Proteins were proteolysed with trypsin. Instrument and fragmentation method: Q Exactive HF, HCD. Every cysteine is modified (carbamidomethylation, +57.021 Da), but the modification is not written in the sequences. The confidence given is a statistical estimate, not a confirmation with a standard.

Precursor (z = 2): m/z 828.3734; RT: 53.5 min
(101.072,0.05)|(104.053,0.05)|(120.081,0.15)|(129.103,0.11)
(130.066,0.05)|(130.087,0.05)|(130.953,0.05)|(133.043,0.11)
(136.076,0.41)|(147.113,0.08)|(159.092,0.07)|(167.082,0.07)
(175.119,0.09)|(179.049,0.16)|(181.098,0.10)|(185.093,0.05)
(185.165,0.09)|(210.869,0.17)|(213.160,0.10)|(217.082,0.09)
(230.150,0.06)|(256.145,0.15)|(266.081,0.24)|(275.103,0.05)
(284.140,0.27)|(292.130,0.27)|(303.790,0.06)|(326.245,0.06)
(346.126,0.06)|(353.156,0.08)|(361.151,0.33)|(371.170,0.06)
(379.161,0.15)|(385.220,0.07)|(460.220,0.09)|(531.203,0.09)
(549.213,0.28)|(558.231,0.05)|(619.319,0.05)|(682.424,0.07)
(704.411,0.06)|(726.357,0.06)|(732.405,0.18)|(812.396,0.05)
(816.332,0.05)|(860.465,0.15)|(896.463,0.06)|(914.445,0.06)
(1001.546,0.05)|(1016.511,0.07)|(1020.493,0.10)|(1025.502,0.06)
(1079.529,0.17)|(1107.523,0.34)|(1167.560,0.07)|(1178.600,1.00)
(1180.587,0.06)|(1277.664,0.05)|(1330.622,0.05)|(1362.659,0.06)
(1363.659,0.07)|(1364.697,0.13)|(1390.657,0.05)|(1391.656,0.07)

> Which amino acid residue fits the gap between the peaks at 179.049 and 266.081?
Observed difference: 87.032. Matching residue: serine (S). Residue mass: 87.032.

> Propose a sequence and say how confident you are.
RLDYAIQSCPWSC
Est. probability: 98%

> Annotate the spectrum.
Imm-Y 136.08; b9 1107.52; y4 549.21; y2 266.08; b6 732.41; a9 1079.53; y1 179.05; b7 860.47; Imm-C(cam) 133.04; y4-H2O 531.20; b11 M+1 1391.66; b3 385.22; Imm-W 159.09; a11 M+1 1363.66; internal PWS 371.17; a6 704.41; a11 1362.66; b11 1390.66; Imm-Q 101.07; b5 619.32